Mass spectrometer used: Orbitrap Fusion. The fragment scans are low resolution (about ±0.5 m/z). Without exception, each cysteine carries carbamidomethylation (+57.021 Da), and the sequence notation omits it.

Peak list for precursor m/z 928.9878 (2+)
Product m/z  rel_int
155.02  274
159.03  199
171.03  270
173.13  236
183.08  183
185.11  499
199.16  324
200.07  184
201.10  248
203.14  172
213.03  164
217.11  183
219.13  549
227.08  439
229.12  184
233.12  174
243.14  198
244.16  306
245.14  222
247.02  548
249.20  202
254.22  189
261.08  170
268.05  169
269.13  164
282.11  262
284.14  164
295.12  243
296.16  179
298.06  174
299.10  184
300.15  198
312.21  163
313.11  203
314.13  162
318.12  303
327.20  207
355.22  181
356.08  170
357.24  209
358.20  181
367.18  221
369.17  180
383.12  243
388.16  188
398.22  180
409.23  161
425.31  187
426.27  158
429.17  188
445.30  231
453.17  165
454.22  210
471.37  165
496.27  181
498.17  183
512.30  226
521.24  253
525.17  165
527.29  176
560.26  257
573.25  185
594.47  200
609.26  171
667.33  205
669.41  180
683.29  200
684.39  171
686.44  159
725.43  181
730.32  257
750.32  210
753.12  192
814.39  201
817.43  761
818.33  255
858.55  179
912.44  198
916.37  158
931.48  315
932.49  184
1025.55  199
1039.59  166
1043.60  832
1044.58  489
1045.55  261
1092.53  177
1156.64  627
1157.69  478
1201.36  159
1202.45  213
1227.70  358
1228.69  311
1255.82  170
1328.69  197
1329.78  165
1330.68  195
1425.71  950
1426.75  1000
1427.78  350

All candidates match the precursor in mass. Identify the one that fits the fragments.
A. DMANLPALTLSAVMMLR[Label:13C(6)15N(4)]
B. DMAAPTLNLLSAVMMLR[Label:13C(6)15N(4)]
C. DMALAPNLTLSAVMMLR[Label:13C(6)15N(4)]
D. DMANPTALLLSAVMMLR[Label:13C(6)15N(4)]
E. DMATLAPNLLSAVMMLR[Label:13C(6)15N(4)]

Option: D; peptide: DMANPTALLLSAVMMLR[Label:13C(6)15N(4)].

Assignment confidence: near certain, 99%
Ions assigned:
  185.11 y1
  219.13 a2
  229.12 b2-H2O
  247.02 b2
  298.06 y2
  300.15 b3-H2O
  318.12 b3
  429.17 y3
  560.26 y4
  683.29 b7-H2O
  730.32 y6
  814.39 b8
  817.43 y7
  818.33 y7 iso1
  912.44 y8-H2O
  1025.55 y9-H2O
  1043.60 y9
  1044.58 y9 iso1
  1156.64 y10
  1157.69 y10 iso1
  1227.70 y11
  1228.69 y11 iso1
  1328.69 y12
  1329.78 y12 iso1
  1425.71 y13
  1426.75 y13 iso1